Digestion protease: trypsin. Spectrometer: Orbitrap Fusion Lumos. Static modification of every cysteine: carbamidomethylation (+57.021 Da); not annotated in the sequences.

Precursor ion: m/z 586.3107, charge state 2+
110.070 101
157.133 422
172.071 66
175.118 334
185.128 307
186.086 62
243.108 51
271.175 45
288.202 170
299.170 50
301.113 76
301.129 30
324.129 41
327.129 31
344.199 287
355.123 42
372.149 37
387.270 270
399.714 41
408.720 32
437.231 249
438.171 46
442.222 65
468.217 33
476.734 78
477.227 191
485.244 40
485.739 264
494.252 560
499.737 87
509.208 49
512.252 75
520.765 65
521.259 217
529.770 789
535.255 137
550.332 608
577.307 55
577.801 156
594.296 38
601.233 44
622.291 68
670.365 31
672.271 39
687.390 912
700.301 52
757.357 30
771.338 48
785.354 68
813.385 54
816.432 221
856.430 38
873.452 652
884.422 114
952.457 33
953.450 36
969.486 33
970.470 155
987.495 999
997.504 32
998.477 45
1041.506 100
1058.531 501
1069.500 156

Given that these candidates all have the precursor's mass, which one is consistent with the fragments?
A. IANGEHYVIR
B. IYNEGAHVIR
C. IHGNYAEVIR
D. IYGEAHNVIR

The answer is A, IANGEHYVIR. Counting the matched b and y ions gives 20 for A, 8 for B, 8 for C and 8 for D.

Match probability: 99%
Identified fragments:
imm. H 110.070
a(2) 157.133
int(NG) 172.071
y(1) 175.118
b(2) 185.128
int(AN) 186.086
int(ANG) 243.108
a(3) 271.175
y(2) 288.202
b(3) 299.170
int(NGE) 301.113
int(HY) 301.129
int(GEH) 324.129
y(5)++ 344.199
int(ANGE) 372.149
y(3) 387.270
y(6)-H2O++ 399.714
y(6)++ 408.720
y(7)++ 437.231
int(NGEH) 438.171
y(8)-NH3++ 485.739
y(8)++ 494.252
y(9)-H2O++ 520.765
y(9)-NH3++ 521.259
y(9)++ 529.770
y(4) 550.332
prec-H2O++ 577.307
prec-NH3++ 577.801
a(6) 594.296
b(6) 622.291
y(5)-NH3 670.365
y(5) 687.390
a(7) 757.357
b(7) 785.354
y(6) 816.432
y(7)-NH3 856.430
y(7) 873.452
b(8) 884.422
y(8)-H2O 969.486
y(8)-NH3 970.470
y(8) 987.495
b(9) 997.504
y(9)-NH3 1041.506
y(9) 1058.531